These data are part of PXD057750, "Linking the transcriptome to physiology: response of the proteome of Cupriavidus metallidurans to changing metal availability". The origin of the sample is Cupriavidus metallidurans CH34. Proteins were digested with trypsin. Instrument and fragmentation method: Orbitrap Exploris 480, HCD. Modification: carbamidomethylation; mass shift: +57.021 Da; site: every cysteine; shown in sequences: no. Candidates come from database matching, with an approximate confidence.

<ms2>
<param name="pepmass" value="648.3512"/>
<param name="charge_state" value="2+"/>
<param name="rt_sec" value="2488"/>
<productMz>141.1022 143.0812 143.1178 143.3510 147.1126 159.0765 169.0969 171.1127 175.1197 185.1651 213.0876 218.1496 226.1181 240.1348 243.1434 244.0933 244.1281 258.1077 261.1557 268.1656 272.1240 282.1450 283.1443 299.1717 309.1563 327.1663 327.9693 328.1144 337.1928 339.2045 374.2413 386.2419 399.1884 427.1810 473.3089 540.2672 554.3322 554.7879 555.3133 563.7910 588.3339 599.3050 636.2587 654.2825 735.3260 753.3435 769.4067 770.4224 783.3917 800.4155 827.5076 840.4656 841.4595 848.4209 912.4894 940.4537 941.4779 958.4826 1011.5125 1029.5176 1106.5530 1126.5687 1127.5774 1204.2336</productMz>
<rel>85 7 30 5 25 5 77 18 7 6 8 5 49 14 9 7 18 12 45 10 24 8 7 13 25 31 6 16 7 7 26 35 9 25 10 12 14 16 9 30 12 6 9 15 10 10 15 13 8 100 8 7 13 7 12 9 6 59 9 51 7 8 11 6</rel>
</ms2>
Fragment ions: 386.2419: y4, 147.1126: y1, 272.1240: b3, 244.1281: a3, 769.4067: y9, 554.3322: y6, 840.4656: y10, 218.1496: y2
Best hit: GDVLAAGSAPAPAAK
Certainty: highly likely
Elemental formula: C56H94N16O19
Calculated mass: 1294.6881 Da
Cleavages seen: 7 of 14
Protein match: Dihydrolipoyllysine-residue succinyltransferase component of 2-oxoglutarate dehydrogenase complex (sucB, Q1LLP8)
Neutral mass: 1294.688 Da
Order not fixed by the main ion series: G1-V3, L4-A5, G7-A9, P10-A11, P12-A13